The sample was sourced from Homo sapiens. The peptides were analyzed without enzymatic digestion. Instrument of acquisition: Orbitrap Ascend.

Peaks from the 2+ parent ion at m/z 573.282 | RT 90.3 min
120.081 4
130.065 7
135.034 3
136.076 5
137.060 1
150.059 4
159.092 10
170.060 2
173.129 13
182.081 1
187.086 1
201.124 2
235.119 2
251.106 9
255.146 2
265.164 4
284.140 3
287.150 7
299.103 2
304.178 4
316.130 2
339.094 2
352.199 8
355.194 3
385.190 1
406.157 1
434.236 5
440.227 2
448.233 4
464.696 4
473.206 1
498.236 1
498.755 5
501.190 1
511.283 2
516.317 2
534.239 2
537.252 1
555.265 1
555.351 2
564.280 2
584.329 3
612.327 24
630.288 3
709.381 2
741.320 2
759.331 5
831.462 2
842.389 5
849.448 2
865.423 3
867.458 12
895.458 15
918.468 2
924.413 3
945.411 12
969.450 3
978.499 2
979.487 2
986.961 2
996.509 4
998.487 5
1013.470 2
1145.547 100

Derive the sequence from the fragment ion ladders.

The precursor ion at m/z 573.282 carries charge 2+, so its neutral mass is 1144.549 Da.

y series | from C-terminus | start H2O + H+ (19.018):
y1 150.059: +131.041 = M
y2 251.106: +101.047 = T
y4 534.239: +283.133 = a gap that fits P + W (order open)
y ion 842.389: +308.150 = an unresolved gap
y ion 998.487: +156.098 = R
Whole peptide (MH+) minus the last y ion: 147.07 = F

Starting from a proton (1.007), the b series reads from the N-terminus:
b2 304.178: +303.171 = a gap that fits F + R (order open)
b ion 612.327: +308.149 = an unresolved gap
b ion 709.381: +97.054 = P
b ion 895.458: +186.077 = W
b ion 996.509: +101.051 = T
How far from the last b ion to MH+ minus water? 131.04 = M

That gives FR[308.149]PWTM; these steps do not settle the rest.

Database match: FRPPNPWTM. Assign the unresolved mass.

Gap 308.149 -> PPN (308.148)
The whole peptide comes to 1144.549 Da, against 1144.549 measured.

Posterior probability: 99%
Labelled peaks: 612.327 is b5; 895.458 is b7; 159.092 is imm(W); 251.106 is y2; 287.150 is b2-NH3; 498.755 is b8 2+; 998.487 is y8; 842.389 is y7; 120.081 is imm(F); 304.178 is b2; 448.233 is b7 2+; 150.059 is y1; 996.509 is b8; 355.194 is b6 2+; 584.329 is a5; 564.280 is precursor-H2O 2+; 978.499 is b8-H2O; 979.487 is b8-NH3; 534.239 is y4; 709.381 is b6; 385.190 is internal PWT